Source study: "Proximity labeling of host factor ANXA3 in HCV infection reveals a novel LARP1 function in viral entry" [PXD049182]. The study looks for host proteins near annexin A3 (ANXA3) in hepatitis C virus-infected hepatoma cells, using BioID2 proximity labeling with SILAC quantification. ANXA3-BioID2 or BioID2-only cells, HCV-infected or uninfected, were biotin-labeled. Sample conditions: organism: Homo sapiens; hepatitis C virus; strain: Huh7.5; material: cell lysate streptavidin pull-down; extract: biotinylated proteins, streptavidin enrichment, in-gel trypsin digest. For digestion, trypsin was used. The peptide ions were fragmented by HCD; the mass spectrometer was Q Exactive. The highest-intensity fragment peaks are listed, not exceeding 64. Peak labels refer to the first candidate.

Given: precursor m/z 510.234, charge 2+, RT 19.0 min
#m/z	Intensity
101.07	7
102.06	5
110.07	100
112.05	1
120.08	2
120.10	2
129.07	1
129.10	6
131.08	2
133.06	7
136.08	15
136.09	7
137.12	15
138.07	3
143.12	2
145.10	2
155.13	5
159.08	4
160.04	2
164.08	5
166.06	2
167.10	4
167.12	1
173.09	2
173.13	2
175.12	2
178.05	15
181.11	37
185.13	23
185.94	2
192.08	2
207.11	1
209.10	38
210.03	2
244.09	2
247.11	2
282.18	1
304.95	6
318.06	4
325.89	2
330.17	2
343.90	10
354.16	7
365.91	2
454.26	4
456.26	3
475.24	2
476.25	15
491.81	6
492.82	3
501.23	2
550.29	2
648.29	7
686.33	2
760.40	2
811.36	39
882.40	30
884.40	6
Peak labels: 185.13: y1, 476.25: y3, 648.29: y5, 811.36: y6, 882.40: y7, 209.10: b2, 167.12: y1-H2O, 354.16: b3-H2O, 181.11: a2, 501.23: precursor-H2O++, 244.09: int DQ, 101.07: imm Q, 110.07: imm H, 136.08: imm Y
Shortlist: {"HAYGDQYR[+10.0083]": 0.99}
Mods: a heavy SILAC label on R8 | Calculated monoisotopic mass: 1018.4496 Da | Explained intensity: 66% | Cleavages seen: 5 of 7 | Source protein: Isocitrate dehydrogenase [NADP] cytoplasmic (IDH1, O75874)